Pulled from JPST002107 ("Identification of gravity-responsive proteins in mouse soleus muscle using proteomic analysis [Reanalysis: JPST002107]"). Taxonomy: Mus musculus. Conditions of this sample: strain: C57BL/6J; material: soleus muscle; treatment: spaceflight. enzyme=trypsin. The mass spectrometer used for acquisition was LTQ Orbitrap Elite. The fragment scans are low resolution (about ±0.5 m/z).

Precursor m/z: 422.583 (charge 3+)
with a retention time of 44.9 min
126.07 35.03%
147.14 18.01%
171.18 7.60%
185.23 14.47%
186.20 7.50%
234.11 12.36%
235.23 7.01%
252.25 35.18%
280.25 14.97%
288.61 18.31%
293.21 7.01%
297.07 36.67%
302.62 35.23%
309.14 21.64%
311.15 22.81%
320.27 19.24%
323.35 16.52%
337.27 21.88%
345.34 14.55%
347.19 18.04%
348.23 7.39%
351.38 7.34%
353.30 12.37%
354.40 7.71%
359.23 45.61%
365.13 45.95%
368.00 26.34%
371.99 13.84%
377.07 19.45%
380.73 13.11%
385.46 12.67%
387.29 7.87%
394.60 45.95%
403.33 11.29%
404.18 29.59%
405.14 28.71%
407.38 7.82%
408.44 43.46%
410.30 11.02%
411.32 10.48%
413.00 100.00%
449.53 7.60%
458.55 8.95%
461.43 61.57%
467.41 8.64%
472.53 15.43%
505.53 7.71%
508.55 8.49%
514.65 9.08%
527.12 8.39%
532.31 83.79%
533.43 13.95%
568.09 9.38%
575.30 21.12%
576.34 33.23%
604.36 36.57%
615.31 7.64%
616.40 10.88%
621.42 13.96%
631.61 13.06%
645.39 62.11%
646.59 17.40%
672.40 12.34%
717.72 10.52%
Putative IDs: {"GGVHVK(carb)LANLSK": "moderate", "(carb)-GGVHVKLANLSK": "very weak"}
From protein: Creatine kinase M-type (Ckm, P07310)
Location: 293-304
Marked peaks, taking the likeliest candidate:
147.14 y_1 +K
234.11 y_2 +S
347.19 y_3 +L
461.43 y_4 +N
532.31 y_5 +A
645.39 y_6 +L
323.35 y_6 2+
458.55 y_8 2+ +VK(carb)
527.12 y_9 2+ +H
576.34 y_10 2+ +V
621.42 b_6
311.15 b_6 2+
368.00 b_7 2+ +L
403.33 b_8 2+ +A
533.43 y_5 M+1
646.59 y_6 M+1